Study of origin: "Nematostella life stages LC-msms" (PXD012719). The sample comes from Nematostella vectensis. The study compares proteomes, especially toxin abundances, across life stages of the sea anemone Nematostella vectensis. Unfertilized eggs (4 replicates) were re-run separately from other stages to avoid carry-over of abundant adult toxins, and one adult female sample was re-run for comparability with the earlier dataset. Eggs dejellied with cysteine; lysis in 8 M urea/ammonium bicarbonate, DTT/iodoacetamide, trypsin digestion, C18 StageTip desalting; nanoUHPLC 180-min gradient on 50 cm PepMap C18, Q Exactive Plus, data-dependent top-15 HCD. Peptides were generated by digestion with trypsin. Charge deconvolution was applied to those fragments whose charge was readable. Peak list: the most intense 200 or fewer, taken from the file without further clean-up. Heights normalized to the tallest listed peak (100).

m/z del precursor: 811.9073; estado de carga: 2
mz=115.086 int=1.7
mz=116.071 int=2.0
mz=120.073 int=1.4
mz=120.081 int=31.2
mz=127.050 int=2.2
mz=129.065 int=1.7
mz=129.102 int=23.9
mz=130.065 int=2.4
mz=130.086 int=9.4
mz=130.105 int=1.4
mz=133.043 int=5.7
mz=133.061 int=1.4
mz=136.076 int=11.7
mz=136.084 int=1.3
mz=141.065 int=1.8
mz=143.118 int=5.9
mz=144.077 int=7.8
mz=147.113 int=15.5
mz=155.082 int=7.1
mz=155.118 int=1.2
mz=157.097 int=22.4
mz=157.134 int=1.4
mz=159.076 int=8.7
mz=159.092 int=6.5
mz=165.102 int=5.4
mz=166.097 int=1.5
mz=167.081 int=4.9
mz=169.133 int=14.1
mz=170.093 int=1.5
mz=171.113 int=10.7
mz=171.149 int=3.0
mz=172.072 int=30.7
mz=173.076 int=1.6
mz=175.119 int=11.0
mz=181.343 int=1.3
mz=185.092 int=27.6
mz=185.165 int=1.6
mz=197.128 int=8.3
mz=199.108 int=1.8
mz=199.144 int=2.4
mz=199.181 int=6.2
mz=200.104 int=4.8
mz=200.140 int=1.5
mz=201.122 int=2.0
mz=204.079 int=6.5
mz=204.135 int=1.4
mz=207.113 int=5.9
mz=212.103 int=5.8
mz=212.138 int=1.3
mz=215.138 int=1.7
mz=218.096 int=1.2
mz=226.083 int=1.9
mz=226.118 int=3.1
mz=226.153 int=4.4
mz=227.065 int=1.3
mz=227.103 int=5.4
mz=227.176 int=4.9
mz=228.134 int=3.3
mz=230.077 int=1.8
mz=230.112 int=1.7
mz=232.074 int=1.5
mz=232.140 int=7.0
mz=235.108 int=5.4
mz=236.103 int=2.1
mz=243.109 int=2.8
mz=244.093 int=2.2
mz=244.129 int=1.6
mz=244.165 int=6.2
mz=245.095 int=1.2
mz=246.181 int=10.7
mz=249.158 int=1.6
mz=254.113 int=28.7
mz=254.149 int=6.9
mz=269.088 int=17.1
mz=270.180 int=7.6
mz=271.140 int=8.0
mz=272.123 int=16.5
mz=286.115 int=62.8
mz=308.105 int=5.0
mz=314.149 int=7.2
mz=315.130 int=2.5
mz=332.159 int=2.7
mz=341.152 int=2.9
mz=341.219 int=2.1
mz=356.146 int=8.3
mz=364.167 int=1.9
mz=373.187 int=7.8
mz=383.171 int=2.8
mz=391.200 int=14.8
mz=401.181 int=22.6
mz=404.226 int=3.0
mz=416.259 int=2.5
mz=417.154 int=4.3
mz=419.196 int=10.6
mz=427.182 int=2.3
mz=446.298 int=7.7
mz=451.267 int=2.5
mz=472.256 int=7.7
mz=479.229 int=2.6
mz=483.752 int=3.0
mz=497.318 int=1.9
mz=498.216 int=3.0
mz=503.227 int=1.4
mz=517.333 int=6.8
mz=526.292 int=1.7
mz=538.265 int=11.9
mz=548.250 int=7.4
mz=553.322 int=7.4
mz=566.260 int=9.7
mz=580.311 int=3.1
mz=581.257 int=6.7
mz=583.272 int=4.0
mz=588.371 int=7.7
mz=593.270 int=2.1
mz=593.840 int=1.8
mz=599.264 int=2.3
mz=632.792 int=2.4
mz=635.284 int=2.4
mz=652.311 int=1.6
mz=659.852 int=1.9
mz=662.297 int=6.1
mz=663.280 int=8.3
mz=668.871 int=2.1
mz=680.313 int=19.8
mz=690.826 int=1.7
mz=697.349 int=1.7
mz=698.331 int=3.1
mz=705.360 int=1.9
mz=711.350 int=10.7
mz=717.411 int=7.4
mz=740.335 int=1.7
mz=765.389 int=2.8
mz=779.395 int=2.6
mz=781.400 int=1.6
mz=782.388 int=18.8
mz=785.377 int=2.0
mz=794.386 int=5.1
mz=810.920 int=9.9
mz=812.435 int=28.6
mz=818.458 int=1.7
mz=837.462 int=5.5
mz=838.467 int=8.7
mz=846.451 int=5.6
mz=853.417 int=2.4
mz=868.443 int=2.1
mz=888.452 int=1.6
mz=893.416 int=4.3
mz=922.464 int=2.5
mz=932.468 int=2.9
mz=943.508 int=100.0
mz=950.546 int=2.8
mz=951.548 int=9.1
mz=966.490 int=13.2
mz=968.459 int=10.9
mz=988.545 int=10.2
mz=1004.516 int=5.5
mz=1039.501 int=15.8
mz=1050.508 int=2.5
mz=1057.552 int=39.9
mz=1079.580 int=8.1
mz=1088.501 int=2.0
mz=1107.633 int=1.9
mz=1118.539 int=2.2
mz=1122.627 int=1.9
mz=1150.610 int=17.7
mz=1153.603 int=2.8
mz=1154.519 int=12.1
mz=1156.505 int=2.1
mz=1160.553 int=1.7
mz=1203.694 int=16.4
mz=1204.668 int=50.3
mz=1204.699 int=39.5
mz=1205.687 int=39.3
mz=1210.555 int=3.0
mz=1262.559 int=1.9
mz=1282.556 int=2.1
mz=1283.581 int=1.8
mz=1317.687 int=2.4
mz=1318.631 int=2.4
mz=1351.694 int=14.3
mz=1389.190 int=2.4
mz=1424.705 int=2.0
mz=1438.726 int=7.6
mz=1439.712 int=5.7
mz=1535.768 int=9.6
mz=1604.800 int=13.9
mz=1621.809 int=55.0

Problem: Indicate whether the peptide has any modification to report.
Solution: The answer is no.

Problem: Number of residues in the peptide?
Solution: The peptide has 15 residues.

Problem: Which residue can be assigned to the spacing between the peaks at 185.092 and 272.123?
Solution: That is a gap of 87.031, so it matches serine (S) (residue mass 87.032).

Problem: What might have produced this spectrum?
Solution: SPSFFNPEEAATVVK
How sure: secure, 99%

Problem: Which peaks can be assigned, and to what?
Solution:
ion	m/z
y9	943.508
y10	1057.552
immonium F	120.081
b3-H2O	254.113
b2	185.092
y1-H2O	129.102
b4-H2O	401.181
a2	157.097
b3	272.123
y1	147.113
a4	391.200
y12	1351.694
a5	538.265
y13-NH3^2	711.350
y2	246.181
b4	419.196
b5	566.260
y14	1535.768
y1-NH3	130.086
PEE internal	356.146
b6-NH3	663.280
y4	446.298
y9^2	472.256
y6	588.371
y13	1438.726
b5-H2O	548.250
y7	717.411
PSF-H2O internal	314.149
y5	517.333
b6-H2O	662.297
y8	846.451
b2-H2O	167.081
PEEAA internal	498.216
PSF internal	332.159
PSFF internal	479.229
PEEAAT internal	599.264
PEEA internal	427.182
PSFFN internal	593.270
a3	244.129
y1-H2O isotope	130.105